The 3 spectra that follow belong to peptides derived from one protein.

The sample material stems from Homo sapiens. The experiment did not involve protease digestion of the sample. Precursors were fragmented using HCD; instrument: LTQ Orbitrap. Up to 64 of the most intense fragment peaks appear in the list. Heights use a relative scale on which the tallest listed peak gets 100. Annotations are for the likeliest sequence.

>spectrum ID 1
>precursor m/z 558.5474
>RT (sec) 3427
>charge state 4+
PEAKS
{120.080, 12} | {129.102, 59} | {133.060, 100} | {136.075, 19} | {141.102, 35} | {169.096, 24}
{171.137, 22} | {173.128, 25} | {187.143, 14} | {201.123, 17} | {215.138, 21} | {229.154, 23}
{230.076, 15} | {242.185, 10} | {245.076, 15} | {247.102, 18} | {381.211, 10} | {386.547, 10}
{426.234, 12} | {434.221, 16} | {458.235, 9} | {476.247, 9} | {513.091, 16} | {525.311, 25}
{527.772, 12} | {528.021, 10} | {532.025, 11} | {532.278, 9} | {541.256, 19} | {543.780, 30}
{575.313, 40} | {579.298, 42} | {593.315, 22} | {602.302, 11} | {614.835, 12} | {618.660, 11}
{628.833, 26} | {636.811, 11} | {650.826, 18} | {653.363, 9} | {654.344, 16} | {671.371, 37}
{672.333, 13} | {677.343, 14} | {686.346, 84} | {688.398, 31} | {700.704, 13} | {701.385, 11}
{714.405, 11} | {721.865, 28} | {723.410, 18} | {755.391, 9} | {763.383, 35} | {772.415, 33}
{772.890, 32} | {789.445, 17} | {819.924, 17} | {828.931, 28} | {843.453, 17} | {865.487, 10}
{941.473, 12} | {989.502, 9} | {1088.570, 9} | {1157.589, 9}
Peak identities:
133.060	y1
136.075	immonium Y
141.102	a2
169.096	b2
173.128	int(SL-CO)
187.143	int(TL-CO)
201.123	int(SL)
215.138	int(TL)
230.076	y2-NH3
242.185	int(LK)
247.102	y2
525.311	b5
575.313	y5
579.298	b10++
628.833	b11++
671.371	y6-NH3
677.343	b12-H2O++
686.346	b12++
688.398	y6
721.865	b13++
763.383	b14-H2O++
772.415	y7-NH3
789.445	y7
819.924	b15-H2O++
828.931	b15++
843.453	y8-NH3
865.487	b8
1157.589	b10
Interpretation: APSLRPKDYEVDATLKSLNN (prob. 99%)

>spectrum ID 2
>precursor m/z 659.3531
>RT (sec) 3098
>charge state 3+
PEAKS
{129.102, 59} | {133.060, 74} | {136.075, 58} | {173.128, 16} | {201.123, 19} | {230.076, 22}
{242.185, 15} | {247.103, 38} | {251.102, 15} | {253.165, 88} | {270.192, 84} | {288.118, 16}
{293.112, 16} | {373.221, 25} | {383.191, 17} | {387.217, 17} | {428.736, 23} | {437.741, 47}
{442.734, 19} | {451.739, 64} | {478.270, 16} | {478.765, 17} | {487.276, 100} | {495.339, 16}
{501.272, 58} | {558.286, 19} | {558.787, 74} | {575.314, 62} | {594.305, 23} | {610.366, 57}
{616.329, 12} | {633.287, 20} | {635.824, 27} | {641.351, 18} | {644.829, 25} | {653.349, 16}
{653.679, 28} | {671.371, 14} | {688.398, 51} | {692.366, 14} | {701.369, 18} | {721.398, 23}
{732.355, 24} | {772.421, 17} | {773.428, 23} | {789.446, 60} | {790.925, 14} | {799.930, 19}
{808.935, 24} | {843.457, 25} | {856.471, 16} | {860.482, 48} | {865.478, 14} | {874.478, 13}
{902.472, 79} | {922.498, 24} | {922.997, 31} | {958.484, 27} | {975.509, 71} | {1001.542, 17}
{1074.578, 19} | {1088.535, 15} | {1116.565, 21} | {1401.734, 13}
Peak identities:
133.060	y1
136.075	immonium Y
173.128	int(SL-CO)
201.123	int(SL)
230.076	y2-NH3
242.185	int(LK)
247.103	y2
253.165	b2-NH3
270.192	b2
288.118	int(DAT)
293.112	int(YE)
387.217	b6++
442.734	b7-H2O++
451.739	b7++
495.339	b4
501.272	b8++
558.286	y5-NH3
558.787	b9++
575.314	y5
594.305	b10++
610.366	b5
633.287	int(PKDYE)
635.824	b11-H2O++
644.829	b11++
653.349	precursor-H2O+++
653.679	precursor-NH3+++
671.371	y6-NH3
688.398	y6
692.366	b12-H2O++
701.369	b12++
732.355	y13-H2O++
772.421	y7-NH3
773.428	b6
789.446	y7
799.930	b14-H2O++
808.935	b14++
843.457	y8-NH3
856.471	b15-H2O++
860.482	y8
865.478	b15++
874.478	a7
902.472	b7
922.498	b16++
922.997	b16++ isotope
958.484	y9-NH3
975.509	y9
1001.542	b8
1074.578	y10
1116.565	b9
1401.734	b12
Interpretation: LRPKDYEVDATLKSLNN (prob. 99%)

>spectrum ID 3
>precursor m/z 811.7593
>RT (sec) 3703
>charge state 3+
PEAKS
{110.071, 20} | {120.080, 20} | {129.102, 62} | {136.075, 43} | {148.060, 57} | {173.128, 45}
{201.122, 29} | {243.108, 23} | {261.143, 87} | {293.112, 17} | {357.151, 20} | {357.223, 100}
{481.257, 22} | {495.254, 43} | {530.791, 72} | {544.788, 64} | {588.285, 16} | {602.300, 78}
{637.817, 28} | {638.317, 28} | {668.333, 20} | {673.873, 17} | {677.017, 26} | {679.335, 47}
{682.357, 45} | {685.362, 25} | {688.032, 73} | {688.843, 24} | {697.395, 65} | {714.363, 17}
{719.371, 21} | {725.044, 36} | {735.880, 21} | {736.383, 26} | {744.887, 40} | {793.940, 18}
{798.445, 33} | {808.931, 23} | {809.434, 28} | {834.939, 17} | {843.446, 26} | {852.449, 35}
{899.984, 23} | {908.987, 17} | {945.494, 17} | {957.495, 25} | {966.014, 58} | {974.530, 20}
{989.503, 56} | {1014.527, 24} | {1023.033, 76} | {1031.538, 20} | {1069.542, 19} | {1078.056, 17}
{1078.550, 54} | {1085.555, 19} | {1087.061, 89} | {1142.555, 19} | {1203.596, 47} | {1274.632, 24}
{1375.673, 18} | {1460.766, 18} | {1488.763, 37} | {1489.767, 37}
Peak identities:
136.075	immonium Y
148.060	y1
173.128	a2
201.122	b2
243.108	int(NQ)
261.143	y2
293.112	int(YE)
357.151	int(NNQ)
357.223	b3
495.254	b8++
544.788	b9++
602.300	b10++
637.817	b11++
638.317	b11++ isotope
679.335	b12-H2O++
697.395	b6
714.363	y13-NH3++
735.880	b13-H2O++
736.383	b13-H2O++ isotope
744.887	b13++
808.931	b14++
809.434	b14++ isotope
852.449	b15++
899.984	b16-H2O++
908.987	b16++
945.494	y8
957.495	b17-NH3++
966.014	b17++
989.503	b8
1014.527	b18-NH3++
1023.033	b18++
1078.056	b19-H2O++
1078.550	b19-NH3++
1087.061	b19++
1203.596	b10
1274.632	b11
1375.673	b12
1460.766	a13
1488.763	b13
1489.767	b13 isotope
Interpretation: SLRPKDYEVDATLKSLNNQIE (prob. 99%)

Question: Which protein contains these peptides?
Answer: Collagen alpha-2(I) chain (COL1A2, P08123).

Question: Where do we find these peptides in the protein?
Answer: APSLRPKDYEVDATLKSLNN (1125-1144), SLRPKDYEVDATLKSLNNQIE (1127-1147), LRPKDYEVDATLKSLNN (1128-1144).

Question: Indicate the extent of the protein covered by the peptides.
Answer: 23 of 1366 residues (2%).